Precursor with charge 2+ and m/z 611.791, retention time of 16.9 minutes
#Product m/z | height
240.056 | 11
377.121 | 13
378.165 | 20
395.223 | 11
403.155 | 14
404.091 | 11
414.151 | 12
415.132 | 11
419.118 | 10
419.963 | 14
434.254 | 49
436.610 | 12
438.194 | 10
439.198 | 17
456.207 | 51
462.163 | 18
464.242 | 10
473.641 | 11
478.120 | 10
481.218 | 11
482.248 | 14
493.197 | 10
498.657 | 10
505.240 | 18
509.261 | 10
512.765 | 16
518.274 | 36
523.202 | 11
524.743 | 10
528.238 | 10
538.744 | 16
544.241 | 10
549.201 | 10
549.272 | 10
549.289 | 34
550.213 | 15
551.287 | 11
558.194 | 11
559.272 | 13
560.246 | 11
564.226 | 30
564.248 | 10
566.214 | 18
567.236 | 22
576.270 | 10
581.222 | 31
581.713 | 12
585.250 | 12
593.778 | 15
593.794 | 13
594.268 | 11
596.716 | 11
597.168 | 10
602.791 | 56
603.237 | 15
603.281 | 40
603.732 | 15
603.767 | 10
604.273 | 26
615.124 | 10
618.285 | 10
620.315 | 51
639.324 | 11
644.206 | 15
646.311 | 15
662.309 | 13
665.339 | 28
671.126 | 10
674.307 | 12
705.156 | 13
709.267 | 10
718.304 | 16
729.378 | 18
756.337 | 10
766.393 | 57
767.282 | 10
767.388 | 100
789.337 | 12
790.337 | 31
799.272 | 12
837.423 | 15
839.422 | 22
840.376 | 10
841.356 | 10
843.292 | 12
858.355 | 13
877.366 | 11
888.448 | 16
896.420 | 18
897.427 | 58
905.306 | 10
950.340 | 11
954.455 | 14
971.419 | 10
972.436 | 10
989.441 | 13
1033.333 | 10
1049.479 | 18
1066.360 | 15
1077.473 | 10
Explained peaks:
y(4): 434.254
y(5) +D: 549.289
y(6) +A: 620.315
y(7) +F: 767.388
y(8) +E: 896.420
y(9)^2 +K: 512.765
b(4): 456.207
b(5) +F: 603.281
b(6) +A: 674.307
b(7) +D: 789.337
b(9) +SI: 989.441
b(10)^2 +S: 538.744
b(4)-H2O: 438.194
b(8)-H2O: 858.355
b(9)-NH3: 972.436
a(6): 646.311
p-H2O^2: 602.791
Interpretation: (-18.01)-ESKEFADSISK (medium)

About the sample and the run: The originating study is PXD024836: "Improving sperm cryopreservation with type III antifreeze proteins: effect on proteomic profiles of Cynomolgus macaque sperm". Conditions of this sample: organism: Macaca fascicularis; material: sperm. Digestion protease: trypsin. Instrument of acquisition: timsTOF Pro.